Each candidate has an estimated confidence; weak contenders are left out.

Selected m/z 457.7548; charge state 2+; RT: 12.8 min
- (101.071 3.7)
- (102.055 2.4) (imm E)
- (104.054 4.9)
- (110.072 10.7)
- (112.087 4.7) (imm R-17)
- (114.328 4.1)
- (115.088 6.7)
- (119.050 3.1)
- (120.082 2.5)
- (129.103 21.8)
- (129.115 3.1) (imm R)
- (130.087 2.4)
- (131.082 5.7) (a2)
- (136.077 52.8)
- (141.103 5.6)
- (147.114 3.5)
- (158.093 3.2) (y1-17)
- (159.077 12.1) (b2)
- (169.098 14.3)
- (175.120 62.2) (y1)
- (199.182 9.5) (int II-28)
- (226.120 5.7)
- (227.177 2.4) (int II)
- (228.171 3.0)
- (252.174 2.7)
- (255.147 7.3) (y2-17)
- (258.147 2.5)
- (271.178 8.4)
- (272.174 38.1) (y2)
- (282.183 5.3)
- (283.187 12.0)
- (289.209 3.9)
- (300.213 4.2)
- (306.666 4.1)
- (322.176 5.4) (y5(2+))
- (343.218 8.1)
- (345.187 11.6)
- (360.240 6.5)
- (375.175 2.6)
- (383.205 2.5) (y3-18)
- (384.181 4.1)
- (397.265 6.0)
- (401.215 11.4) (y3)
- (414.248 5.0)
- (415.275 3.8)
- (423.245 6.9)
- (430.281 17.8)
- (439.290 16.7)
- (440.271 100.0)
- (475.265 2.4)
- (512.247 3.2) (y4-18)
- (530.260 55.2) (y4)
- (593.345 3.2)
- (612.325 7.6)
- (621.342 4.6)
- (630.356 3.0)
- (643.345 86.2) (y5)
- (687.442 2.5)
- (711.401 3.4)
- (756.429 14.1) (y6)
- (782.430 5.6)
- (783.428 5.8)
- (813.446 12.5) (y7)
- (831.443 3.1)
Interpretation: TGIIEEPR, confident
Mods: none
Formula: C39H67N11O14
Mass error: +8.9 ppm
Share of listed intensity explained: 45%
Source protein: 4Fe-4S ferredoxin, iron-sulphur binding, conserved site (DEACI_4128, A0A8S0Y4V7)
Position in protein: 301-308
Species: Acididesulfobacillus acetoxydans
Residues the ladder does not order: none
Probable second peptide in the scan: RSTIYPQM(ox)VGHTIAVHDGRK [z=5] - y1 147.11, b3 345.19, y3 360.24, y4 475.27, y5 612.33, b5 621.34, y7 782.43

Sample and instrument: The sample under study is from Acididesulfobacillus acetoxydans. Sample conditions: strain: DSM 29876; material: cells; medium: anoxic basal medium with glycerol and yeast extract; time: mid-exponential phase; treatment: sulfate as electron acceptor (20 mM sulfate). Proteolysis was carried out with trypsin. For these measurements the instrument was Orbitrap Exploris 480 and fragmentation was done by HCD.